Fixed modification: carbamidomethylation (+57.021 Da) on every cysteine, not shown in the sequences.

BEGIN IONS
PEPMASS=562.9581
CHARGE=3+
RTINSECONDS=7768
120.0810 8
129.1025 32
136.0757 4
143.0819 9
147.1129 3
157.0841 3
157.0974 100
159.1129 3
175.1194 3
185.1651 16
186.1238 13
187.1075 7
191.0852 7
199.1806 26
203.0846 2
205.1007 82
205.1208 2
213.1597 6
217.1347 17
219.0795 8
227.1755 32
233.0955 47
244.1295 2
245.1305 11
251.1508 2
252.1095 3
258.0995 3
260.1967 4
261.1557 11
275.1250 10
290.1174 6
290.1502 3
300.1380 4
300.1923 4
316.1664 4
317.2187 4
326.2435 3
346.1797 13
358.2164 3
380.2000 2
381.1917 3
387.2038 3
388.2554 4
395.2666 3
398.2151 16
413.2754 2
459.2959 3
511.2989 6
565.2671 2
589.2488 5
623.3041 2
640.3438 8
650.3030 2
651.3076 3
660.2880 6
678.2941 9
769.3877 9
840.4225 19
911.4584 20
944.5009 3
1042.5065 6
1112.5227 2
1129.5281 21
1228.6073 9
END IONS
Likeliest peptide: TMLLVSMAAEELHNK - near certain, 99%
Mods: none
Error: +2.6 ppm
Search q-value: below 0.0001
Source protein: Pentacotripeptide-repeat region of PRORP domain-containing protein (LtaPh_1616300, A0A640KE88)
Protein positions: 293-307
Assigned peaks:
129.1025  y1-H2O
143.0819  AA internal
147.1129  y1
159.1129  VS-CO internal
185.1651  LV-CO internal
187.1075  VS internal
191.0852  SM-CO internal
199.1806  LL-CO internal
203.0846  MA internal
205.1007  a2
213.1597  LV internal
219.0795  SM internal
227.1755  LL internal
233.0955  b2
244.1295  y2-NH3
245.1305  ML internal
251.1508  LH internal
252.1095  HN internal
261.1557  y2
290.1174  SMA internal
300.1923  LVS internal
326.2435  LLV internal
346.1797  b3
358.2164  MLL internal
381.1917  y3-NH3
398.2151  y3
413.2754  LLVS internal
511.2989  y4
565.2671  y10(2+)
640.3438  y5
769.3877  y6
840.4225  y7
911.4584  y8
1042.5065  y9
1129.5281  y10
1228.6073  y11
Likely also present: HHSASSAPFAALKEDLQAAGKL (4+), giving y2 260.1967, b2 275.1250, y3 317.2187, y4 388.2554, y5 459.2959, b7 678.2941, y9 944.5009

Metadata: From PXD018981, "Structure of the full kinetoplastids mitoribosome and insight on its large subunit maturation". The study covers Leishmania tarentolae and Trypanosoma cruzi cruzi. Cleaved with trypsin. Data were collected with HCD fragmentation on Q Exactive.